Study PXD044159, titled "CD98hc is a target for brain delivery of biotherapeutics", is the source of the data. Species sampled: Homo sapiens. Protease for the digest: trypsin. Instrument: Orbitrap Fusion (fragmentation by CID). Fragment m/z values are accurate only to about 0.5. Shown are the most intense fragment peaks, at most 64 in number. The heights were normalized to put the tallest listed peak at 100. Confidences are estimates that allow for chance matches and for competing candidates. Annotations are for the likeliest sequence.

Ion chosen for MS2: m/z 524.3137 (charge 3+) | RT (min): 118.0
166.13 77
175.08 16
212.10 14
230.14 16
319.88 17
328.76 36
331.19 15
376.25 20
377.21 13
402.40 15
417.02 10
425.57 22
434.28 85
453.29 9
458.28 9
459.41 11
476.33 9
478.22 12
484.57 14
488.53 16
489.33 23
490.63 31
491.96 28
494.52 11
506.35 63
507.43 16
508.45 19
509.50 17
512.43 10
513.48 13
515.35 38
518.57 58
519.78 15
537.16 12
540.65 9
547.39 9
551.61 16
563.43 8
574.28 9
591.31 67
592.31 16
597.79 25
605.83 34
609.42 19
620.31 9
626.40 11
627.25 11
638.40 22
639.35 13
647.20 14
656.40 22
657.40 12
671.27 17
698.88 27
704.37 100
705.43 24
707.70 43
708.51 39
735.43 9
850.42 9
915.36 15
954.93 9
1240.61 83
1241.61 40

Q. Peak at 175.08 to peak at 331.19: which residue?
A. Measured gap 156.11 versus residue mass 156.10: a match to arginine (R).

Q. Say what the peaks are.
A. 175.08 -> y(1) +R; 331.19 -> y(2) +R; 166.13 -> y(2)²⁺; 656.40 -> y(5) +PLD; 328.76 -> y(5)²⁺; 434.28 -> y(7)²⁺ +PN; 490.63 -> y(8)²⁺ +I; 547.39 -> y(9)²⁺ +I; 597.79 -> y(10)²⁺ +T; 478.22 -> b(2) +(tmt)-FT; 591.31 -> b(3) +I; 704.37 -> b(4) +I; 915.36 -> b(6) +PN; 458.28 -> b(6)²⁺; 1240.61 -> b(9) +PLD; 698.88 -> b(10)²⁺ +R; 563.43 -> b(8)²⁺ or a(3); 518.57 -> precursor-H2O³⁺; 592.31 -> b(3)+i; 657.40 -> y(5)+i; 705.43 -> b(4)+i; 1241.61 -> b(9)+i

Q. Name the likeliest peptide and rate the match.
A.
1. (tmt)-FTIIPNPLDRR	99%

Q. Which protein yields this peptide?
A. Sarcoplasmic reticulum histidine-rich calcium-binding protein (HRC, P23327), residues 584 to 594.

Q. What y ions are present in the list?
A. y1, y2, y5, y7, y8, y9 and y10.

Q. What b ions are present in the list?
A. b2, b3, b4, b6, b9 and b10.

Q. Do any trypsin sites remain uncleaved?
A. The enzyme failed to cut after R10, giving a count of 1.